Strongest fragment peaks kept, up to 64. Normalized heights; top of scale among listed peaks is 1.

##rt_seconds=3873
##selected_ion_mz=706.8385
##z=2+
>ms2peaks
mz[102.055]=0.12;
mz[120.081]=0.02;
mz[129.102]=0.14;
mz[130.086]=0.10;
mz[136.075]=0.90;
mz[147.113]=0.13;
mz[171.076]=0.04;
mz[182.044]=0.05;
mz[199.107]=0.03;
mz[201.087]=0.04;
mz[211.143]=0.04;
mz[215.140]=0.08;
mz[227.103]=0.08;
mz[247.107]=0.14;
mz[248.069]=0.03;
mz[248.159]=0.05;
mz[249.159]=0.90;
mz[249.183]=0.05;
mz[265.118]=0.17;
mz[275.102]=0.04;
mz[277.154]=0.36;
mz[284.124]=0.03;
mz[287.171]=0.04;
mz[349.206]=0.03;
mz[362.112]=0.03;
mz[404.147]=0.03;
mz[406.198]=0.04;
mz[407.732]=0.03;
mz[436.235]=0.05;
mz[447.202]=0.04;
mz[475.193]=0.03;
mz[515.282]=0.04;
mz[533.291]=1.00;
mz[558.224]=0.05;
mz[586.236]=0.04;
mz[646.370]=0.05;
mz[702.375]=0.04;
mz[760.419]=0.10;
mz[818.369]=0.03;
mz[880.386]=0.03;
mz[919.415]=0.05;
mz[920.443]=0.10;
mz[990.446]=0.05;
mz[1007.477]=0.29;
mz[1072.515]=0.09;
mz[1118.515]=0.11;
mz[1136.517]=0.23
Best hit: YLESC(cam)NIPSTTK 99%
Elemental formula: C60H97N15O22S; Error: -2.0 ppm; Intensity explained: 80%; Bonds covered: 10 of 11; Protein: Period circadian protein homolog 1 (Per1, O35973); Organism: Mus musculus; Order not fixed by the main ion series: Y1-L2
Ion assignments: 102.055 (E immonium); 129.102 (y1-H2O); 130.086 (y1-NH3); 136.075 (Y immonium); 147.113 (y1); 211.143 (int(IP)); 248.069 (int(SC(cam))); 248.159 (y2); 249.159 (a2); 277.154 (b2); 349.206 (y3); 362.112 (int(SC(cam)N)); 406.198 (b3); 436.235 (y4); 475.193 (int(SC(cam)NI)); 515.282 (y5-H2O); 533.291 (y5); 646.370 (y6); 760.419 (y7); 880.386 (b7); 920.443 (y8); 990.446 (y9-NH3); 1007.477 (y9); 1118.515 (y10-H2O); 1136.517 (y10)

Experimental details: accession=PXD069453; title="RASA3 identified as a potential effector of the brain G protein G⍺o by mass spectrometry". Source organism: Mus musculus. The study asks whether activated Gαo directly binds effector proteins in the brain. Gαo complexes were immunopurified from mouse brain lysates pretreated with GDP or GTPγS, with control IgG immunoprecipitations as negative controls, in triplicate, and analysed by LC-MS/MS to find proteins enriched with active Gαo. Sample conditions: material: whole brain lysate immunoprecipitate; treatment: control IgG IP; extract: gel plug in-gel tryptic digest. The proteins underwent trypsin digestion. The instrument used was Q Exactive Plus.